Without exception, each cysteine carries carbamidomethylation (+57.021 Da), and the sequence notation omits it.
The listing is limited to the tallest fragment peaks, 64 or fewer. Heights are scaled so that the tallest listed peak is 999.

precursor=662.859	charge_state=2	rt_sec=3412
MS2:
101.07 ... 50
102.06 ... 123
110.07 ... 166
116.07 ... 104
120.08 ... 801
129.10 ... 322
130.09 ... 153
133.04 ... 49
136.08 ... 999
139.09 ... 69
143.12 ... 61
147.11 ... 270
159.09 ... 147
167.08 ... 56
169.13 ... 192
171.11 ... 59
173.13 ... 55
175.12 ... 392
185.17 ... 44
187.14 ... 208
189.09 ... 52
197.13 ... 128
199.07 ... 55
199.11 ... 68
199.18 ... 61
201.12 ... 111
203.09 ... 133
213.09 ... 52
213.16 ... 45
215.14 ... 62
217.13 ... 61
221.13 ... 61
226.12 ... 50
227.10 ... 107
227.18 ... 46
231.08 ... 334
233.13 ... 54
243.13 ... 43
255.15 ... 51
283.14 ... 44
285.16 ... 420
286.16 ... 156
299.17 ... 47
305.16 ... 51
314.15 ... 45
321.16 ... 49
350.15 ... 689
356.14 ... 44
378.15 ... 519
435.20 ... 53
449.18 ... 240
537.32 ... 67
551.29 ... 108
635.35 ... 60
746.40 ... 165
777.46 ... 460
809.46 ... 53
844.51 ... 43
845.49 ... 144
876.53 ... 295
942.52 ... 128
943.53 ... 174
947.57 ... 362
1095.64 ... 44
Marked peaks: 120.08 immonium F; 136.08 immonium Y; 143.12 int. AV-CO; 171.11 int. AV; 175.12 y1; 185.17 int. VL-CO; 199.18 int. LL-CO; 203.09 a2; 213.16 int. VL; 227.18 int. LL; 231.08 b2; 321.16 y2-NH3; 350.15 a3; 378.15 b3; 435.20 y3-NH3; 449.18 b4; 551.29 y4; 777.46 y6; 876.53 y7; 947.57 y8
Proposed peptides: {"(ac)-MGFAVLLVNYR": "firm, 99%"}
Mods: acetylation on the N-terminus
Molecular formula: C62H97N15O15S
Calculated monoisotopic mass: 1323.7009 Da
Intensity explained: 56%
Protein: Acylamino-acid-releasing enzyme (APEH, P13798)
Position in protein: 528-538
Taxon: Homo sapiens
Residues whose order the peaks leave open: M1-G2, V8-Y10

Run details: The sample originates from Homo sapiens. Conditions of this sample: material: ejaculated spermatozoa. The peptides come from proteins digested with trypsin. Frag. method: HCD.